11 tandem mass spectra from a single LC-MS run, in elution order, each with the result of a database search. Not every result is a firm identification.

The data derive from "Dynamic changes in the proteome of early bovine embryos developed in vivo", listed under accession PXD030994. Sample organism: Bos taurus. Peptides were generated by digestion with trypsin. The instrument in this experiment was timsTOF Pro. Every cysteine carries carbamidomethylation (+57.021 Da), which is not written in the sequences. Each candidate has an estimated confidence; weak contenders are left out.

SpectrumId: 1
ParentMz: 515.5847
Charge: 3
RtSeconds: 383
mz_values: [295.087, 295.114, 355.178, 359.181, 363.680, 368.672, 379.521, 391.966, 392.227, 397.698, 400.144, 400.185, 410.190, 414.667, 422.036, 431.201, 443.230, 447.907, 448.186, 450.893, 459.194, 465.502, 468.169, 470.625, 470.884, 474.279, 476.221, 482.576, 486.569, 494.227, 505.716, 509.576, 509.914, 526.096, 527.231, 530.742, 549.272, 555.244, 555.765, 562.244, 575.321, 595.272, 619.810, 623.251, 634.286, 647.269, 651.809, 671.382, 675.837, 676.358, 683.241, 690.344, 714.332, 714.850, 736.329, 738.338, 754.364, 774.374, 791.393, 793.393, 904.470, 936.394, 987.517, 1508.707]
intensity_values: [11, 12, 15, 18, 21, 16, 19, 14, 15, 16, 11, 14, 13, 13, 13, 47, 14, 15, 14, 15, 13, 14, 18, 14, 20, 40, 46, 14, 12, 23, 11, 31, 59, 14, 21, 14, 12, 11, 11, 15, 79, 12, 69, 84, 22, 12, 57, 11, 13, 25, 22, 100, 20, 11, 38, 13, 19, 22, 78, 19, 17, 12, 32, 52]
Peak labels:
368.672 → b6-H2O++
474.279 → y4
476.221 → b4-H2O
494.227 → b4
509.576 → precursor-H2O+++
509.914 → precursor-NH3+++
527.231 → b9-H2O++
575.321 → y5
619.810 → y11-CH4SO++
623.251 → b5-H2O
651.809 → y11++
690.344 → y6
736.329 → b6-H2O
754.364 → b6
774.374 → y7-NH3
791.393 → y7
904.470 → y8
987.517 → y9-CH4SO
Sequence: ELNHM[+15.9949]LTDTGNRK
Probability correct: 99%

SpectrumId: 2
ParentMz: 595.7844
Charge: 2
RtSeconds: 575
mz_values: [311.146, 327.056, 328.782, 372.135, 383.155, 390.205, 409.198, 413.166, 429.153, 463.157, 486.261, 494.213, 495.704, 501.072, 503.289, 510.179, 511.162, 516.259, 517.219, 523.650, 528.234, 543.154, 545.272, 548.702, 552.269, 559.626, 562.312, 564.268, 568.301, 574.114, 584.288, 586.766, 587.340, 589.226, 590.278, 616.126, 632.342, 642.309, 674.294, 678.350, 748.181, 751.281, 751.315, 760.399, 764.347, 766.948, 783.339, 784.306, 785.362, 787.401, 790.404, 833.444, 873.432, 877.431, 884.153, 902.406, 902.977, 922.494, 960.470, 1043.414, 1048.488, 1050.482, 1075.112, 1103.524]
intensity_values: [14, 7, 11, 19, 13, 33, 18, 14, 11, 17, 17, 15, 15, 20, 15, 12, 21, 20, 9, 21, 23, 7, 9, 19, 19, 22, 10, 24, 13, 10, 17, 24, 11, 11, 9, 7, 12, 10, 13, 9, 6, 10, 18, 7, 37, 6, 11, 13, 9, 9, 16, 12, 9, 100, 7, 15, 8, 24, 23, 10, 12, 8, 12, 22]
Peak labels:
383.155 → b4-H2O
390.205 → y3
486.261 → y4-NH3
503.289 → y4
632.342 → y5
783.339 → b8-H2O
790.404 → y7
902.406 → y8-NH3
1048.488 → y9
Sequence: AAEEGTELSQR
Probability correct: 90%

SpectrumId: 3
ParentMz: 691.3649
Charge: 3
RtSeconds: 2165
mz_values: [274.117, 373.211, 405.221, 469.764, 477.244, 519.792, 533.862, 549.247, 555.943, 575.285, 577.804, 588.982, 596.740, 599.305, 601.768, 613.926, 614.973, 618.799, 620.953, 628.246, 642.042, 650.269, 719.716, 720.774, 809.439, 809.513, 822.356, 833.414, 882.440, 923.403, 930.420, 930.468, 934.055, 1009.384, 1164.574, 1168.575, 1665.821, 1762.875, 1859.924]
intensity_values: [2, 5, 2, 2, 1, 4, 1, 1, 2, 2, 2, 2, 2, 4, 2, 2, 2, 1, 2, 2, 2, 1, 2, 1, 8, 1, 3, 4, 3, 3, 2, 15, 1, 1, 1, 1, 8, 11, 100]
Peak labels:
405.221 → y7++
477.244 → int PPPGQ
519.792 → y9++
599.305 → y5
809.439 → y7
833.414 → y15++
930.468 → y17++
1665.821 → y15
1762.875 → y16
1859.924 → y17
Sequence: VIPPPGQTEDTKPIPEPEK
Probability correct: 90%

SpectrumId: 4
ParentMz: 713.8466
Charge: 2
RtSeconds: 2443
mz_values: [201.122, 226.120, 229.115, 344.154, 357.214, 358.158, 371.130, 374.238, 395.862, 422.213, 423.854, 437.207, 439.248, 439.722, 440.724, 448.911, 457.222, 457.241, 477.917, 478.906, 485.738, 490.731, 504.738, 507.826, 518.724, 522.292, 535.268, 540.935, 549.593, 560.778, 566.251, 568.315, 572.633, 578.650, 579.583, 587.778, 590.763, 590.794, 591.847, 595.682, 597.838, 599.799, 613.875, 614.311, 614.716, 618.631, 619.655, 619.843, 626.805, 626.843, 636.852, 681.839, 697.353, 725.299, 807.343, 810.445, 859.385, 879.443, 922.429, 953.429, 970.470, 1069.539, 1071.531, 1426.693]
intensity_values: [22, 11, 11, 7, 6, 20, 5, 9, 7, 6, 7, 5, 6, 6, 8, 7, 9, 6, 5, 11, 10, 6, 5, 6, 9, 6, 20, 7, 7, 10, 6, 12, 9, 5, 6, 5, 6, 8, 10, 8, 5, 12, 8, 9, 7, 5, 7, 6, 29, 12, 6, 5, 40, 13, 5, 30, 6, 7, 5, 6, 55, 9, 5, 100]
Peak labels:
201.122 → a2
229.115 → b2
357.214 → y3-NH3
358.158 → b3
374.238 → y3
422.213 → int GHQV
457.222 → b4
485.738 → y8++
535.268 → y9++
568.315 → y5
590.794 → y10-H2O++
599.799 → y10++
697.353 → y6
810.445 → y7
859.385 → b7
953.429 → y8-NH3
970.470 → y8
1069.539 → y9
1426.693 → precursor
Sequence: DLEVCLEGHQVK
Probability correct: 99%

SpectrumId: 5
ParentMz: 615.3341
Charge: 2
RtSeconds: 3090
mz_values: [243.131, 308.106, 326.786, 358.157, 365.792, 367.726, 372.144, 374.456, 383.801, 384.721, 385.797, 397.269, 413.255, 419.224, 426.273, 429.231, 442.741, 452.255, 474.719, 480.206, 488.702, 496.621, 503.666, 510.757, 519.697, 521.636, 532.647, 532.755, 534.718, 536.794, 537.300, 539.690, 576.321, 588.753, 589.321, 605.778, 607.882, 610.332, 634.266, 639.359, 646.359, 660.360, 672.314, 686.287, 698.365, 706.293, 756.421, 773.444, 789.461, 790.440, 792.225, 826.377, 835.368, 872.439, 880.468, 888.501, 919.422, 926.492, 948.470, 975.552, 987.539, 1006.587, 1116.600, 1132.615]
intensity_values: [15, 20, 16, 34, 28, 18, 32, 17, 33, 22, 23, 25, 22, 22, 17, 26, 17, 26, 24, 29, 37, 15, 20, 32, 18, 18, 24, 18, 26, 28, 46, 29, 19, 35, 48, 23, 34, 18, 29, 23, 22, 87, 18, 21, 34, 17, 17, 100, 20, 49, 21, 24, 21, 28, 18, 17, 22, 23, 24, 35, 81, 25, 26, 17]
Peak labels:
243.131 → b2
358.157 → b3
419.224 → y4
589.321 → y6
660.360 → y7
698.365 → b7
756.421 → y8-NH3
773.444 → y8
880.468 → b9-H2O
987.539 → y10
Sequence: IEDVIAGLSANK
Probability correct: 99%

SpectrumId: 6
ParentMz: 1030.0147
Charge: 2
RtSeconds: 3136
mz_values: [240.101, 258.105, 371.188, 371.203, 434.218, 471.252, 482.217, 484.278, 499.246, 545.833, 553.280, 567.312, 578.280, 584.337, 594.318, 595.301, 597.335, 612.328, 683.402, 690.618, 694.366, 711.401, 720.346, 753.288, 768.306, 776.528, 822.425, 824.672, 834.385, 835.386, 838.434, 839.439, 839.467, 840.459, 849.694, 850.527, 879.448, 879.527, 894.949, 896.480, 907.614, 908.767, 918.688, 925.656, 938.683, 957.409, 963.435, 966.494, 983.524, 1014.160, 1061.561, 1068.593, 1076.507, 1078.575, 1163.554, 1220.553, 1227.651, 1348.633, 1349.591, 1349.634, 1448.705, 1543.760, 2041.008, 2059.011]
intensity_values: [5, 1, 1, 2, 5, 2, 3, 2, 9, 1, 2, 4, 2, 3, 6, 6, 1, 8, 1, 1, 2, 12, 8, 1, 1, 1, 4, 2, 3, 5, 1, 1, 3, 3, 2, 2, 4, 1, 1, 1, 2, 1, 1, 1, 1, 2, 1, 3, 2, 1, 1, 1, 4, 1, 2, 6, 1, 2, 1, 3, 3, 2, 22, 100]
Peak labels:
240.101 → b2-H2O
258.105 → b2
371.188 → b3
434.218 → y4
471.252 → a4
482.217 → y9++
499.246 → b4
584.337 → a5
594.318 → b5-H2O
595.301 → b5-NH3
612.328 → b5
683.402 → a6
694.366 → b6-NH3
711.401 → b6
720.346 → y7
822.425 → b7-NH3
834.385 → y8
839.467 → b7
879.448 → b8-NH3
896.480 → b8
963.435 → y9
966.494 → b9-NH3
983.524 → b9
1076.507 → y10
1078.575 → b10-H2O
1163.554 → y11
1220.553 → y12
1348.633 → y13
1349.634 → y13 isotope
1543.760 → y15-NH3
2059.011 → precursor
Sequence: QELQIVQGSLENSAQSEAK
Probability correct: 99%

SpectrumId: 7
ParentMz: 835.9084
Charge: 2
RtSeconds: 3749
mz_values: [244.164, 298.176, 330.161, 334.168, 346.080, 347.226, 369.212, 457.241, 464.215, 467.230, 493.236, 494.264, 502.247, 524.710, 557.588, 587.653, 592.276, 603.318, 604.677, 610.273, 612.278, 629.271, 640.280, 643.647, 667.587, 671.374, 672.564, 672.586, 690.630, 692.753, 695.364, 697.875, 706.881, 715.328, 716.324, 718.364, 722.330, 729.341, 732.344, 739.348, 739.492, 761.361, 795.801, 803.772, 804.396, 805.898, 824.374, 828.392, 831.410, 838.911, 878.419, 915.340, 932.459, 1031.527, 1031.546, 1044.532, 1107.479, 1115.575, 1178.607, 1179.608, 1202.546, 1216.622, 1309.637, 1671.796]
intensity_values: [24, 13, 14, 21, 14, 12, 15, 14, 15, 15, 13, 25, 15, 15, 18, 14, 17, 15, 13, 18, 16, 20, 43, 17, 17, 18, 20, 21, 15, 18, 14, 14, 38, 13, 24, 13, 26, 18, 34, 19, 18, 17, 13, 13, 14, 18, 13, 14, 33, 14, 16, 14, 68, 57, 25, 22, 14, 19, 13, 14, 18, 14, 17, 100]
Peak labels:
298.176 → b3-CH4SO
640.280 → b5
715.328 → y7-NH3
732.344 → y7
739.348 → b6
831.410 → y8
932.459 → y9
1031.546 → y10
1178.607 → y11
1179.608 → y11 isotope
1309.637 → y12
Sequence: TLM[+15.9949]MFVTVSGNPTEK
Probability correct: 80%
Alternatives: TLMM[+15.9949]FVTVSGNPTEK, probability 10%
Too few site-determining ions to place the modification firmly.

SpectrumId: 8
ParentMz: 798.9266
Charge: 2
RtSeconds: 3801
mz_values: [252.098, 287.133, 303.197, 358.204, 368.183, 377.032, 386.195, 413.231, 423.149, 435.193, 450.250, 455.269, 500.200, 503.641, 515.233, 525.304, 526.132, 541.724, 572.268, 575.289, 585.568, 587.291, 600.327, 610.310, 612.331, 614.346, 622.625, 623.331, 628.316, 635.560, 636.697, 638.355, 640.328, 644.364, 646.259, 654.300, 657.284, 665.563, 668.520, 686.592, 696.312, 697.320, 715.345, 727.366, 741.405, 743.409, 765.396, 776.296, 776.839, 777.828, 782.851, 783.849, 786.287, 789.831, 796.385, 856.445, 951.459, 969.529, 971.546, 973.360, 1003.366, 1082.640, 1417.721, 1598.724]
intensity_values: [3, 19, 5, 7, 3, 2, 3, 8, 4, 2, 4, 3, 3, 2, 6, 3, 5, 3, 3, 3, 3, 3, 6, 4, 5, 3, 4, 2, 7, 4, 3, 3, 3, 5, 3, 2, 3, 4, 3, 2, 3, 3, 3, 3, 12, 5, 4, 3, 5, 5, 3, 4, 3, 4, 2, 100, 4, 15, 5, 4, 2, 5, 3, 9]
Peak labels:
287.133 → b3
358.204 → a4
368.183 → b4-H2O
386.195 → b4
515.233 → b5
600.327 → a6
610.310 → b6-H2O
628.316 → b6
644.364 → y7
741.405 → b7
856.445 → y9
969.529 → y10
Sequence: SQAVELLPDGAANLAK
Probability correct: 90%

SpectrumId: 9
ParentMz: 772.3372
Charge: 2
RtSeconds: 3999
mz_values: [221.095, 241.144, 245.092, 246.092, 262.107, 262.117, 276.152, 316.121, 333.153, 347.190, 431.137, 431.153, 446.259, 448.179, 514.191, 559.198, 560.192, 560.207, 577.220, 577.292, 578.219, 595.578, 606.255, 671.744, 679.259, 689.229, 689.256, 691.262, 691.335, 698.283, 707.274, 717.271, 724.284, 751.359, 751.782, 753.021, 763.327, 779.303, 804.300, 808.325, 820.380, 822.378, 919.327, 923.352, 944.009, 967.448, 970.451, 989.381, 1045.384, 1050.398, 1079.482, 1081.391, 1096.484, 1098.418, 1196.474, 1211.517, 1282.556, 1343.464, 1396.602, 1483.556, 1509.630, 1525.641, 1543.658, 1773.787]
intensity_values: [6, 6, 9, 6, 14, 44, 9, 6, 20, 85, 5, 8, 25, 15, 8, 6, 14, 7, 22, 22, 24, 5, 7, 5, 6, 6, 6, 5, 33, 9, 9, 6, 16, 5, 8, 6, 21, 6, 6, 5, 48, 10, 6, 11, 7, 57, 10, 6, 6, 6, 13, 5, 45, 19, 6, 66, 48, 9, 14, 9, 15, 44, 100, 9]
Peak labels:
245.092 → b2-NH3
262.117 → b2
276.152 → y2
316.121 → b3-NH3
333.153 → b3
347.190 → y3
431.153 → b4-NH3
446.259 → y4
448.179 → b4
560.192 → b5-NH3
577.220 → b5
577.292 → y5
606.255 → y10++
691.335 → y6
707.274 → b6-NH3
724.284 → b6
763.327 → precursor-H2O++
820.380 → y7
967.448 → y8
1079.482 → y9-NH3
1081.391 → b9-NH3
1096.484 → y9
1098.418 → b9
1211.517 → y10
1282.556 → y11
1396.602 → y12
1543.658 → precursor
Sequence: FNADEFENMVAEK
Probability correct: 99%

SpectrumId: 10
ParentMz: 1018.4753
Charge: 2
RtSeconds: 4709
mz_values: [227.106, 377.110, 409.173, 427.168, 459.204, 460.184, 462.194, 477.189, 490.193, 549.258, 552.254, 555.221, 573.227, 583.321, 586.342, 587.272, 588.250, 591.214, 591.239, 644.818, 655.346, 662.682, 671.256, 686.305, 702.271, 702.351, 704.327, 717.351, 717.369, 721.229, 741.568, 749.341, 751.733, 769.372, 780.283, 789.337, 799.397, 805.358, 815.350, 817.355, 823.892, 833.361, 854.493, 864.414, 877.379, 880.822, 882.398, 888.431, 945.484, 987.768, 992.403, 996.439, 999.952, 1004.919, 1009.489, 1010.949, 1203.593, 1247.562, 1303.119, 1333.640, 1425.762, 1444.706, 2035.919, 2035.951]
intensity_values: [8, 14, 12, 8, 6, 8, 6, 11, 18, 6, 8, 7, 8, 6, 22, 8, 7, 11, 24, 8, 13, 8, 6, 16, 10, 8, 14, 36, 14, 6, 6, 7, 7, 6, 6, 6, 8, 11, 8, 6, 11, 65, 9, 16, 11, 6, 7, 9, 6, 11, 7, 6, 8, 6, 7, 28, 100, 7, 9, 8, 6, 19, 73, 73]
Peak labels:
377.110 → b3
490.193 → b4
549.258 → y5
573.227 → b5-H2O
591.239 → b5
704.327 → b6
717.351 → y7
769.372 → b7-CH4SO
815.350 → b7-H2O
833.361 → b7
864.414 → y8
1203.593 → y11
2035.951 → precursor
Sequence: DM[+15.9949]NLTLEPEIFPAATDSR
Probability correct: 90%

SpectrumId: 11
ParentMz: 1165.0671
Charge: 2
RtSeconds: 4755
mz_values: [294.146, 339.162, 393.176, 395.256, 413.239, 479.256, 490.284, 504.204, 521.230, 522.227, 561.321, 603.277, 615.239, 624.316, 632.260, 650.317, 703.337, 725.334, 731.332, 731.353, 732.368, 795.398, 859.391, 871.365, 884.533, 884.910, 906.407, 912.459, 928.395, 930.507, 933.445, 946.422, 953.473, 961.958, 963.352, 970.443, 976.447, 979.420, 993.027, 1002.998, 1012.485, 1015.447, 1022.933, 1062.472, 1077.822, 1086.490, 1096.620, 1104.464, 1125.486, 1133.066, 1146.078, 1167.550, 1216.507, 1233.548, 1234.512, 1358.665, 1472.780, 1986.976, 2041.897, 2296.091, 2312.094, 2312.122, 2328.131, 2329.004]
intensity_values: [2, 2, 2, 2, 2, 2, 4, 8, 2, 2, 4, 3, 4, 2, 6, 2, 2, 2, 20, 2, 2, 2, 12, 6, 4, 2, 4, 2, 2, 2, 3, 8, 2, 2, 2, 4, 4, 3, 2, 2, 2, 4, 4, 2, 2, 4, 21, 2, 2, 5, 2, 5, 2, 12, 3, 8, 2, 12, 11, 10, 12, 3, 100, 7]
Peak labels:
490.284 → y4
504.204 → b4
561.321 → y5
615.239 → b5-NH3
632.260 → b5
703.337 → a6
731.332 → b6
795.398 → b7-CH4SO
859.391 → b7
884.533 → y8
928.395 → b8-H2O
946.422 → b8
1015.447 → b9-H2O
1086.490 → b10-H2O
1096.620 → y10
1216.507 → b11-NH3
1233.548 → b11
Sequence: DQM[+15.9949]LQVQSSAEPDPLLATLEK
Probability correct: 90%